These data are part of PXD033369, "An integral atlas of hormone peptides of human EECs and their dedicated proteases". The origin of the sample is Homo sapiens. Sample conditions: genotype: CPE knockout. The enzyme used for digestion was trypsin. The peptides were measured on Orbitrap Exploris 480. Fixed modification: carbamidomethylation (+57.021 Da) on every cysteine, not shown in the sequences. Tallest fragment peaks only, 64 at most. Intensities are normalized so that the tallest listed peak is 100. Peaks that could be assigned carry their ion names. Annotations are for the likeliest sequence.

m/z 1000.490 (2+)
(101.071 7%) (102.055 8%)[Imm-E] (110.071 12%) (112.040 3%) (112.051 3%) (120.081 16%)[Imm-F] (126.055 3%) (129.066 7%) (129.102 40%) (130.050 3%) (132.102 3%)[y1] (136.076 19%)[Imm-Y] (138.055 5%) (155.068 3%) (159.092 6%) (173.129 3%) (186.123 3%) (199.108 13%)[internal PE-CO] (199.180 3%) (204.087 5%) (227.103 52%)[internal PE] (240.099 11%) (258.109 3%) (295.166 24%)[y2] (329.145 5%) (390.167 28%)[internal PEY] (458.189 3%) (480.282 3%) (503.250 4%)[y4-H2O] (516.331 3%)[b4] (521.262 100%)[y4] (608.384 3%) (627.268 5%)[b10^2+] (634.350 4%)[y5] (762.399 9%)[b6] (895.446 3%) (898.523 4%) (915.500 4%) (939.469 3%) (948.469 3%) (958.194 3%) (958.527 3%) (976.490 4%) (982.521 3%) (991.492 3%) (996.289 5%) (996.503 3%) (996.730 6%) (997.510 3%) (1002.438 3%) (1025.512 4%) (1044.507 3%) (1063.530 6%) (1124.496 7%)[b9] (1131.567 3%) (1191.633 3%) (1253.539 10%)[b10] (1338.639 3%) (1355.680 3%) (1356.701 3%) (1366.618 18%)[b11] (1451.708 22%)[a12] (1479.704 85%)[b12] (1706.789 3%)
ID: RVFIMDSCDELIPEYL, probability 99%
Calculated mass: 1998.9431 Da
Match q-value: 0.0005
Observed mass: 1998.965 Da
Residues whose order the peaks leave open: R1-I4, M5-D6, S7-D9, P13-E14